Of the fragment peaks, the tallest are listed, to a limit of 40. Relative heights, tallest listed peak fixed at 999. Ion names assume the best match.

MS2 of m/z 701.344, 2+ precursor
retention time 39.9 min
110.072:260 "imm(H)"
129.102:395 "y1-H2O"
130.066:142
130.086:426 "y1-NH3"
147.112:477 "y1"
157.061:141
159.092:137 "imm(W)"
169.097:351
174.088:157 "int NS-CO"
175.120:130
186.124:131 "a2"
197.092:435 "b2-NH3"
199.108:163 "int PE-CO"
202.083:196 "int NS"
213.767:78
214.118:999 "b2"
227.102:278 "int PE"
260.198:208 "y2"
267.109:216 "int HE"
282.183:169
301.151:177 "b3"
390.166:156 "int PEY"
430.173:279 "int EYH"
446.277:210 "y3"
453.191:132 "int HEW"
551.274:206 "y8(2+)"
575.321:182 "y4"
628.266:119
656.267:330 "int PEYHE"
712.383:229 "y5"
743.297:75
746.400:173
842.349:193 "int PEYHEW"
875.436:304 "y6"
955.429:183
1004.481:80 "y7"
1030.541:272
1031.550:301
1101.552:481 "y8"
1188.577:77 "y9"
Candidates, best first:
1) VNSPEYHEWLK [99%]
Elemental formula: C65H92N16O19
Calculated monoisotopic mass: 1400.6725 Da
Share of listed intensity explained: 78%
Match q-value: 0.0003
From protein: Crotonyl-CoA carboxylase/reductase (SAMN04488557_0099, A0A1I7MTN1)
Neutral mass: 1400.673 Da
Residues whose order the peaks leave open: V1-N2

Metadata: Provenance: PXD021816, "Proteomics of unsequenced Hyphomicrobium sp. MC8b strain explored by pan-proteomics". Sample: Hyphomicrobium sp. MC8b. Sample details: strain: MC8b; material: cells; medium: mineral minimal medium; time: exponential phase; genome: PRJEB40967. Proteins were proteolysed with trypsin. Note that the instrument was Q Exactive HF.